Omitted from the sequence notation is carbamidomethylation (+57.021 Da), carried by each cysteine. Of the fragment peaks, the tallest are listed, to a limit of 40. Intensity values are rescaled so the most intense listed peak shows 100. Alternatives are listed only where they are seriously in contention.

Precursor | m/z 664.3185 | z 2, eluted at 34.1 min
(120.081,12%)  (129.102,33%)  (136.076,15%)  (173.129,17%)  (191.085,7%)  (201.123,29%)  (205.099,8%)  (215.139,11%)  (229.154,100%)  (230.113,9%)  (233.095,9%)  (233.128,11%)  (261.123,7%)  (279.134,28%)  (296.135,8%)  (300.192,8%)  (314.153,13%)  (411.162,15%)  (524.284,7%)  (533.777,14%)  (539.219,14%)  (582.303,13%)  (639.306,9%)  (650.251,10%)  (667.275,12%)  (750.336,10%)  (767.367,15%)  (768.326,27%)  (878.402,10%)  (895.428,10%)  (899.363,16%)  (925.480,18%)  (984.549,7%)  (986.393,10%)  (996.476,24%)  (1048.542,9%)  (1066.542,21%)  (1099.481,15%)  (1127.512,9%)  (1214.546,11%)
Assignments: y2 +PL (229.154), y3 +A (300.192), y5 +SH (524.284), y6 +D (639.306), y7 +Q (767.367), y8 +Q (895.428), y9 +T (996.476), y10 +M (1127.512), y11 +S (1214.546), b2 +LS (201.123), b10 (1099.481), y7-NH3 (750.336), y8-NH3 (878.402), b3-H2O (314.153), a2 (173.129), internal MT-CO (205.099), internal TQ (230.113), internal MT (233.095), internal SHA (296.135), internal DSHA (411.162)
Interpretation: LSMTQQDSHAPL, confident, 99%
Mods: none
Elemental formula: C55H90N16O20S
Calculated monoisotopic mass: 1326.6238 Da
Precursor error: -1.0 ppm
Share of listed intensity explained: 53%
Organism: Homo sapiens
Measured neutral mass: 1326.622 Da

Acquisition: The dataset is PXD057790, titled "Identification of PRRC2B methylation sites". Sample species: Homo sapiens. Conditions of this sample: strain: HEK 293T; extract: chymotrypsin digest. The peptides result from digestion with chymotrypsin. Acquired on Q Exactive with HCD.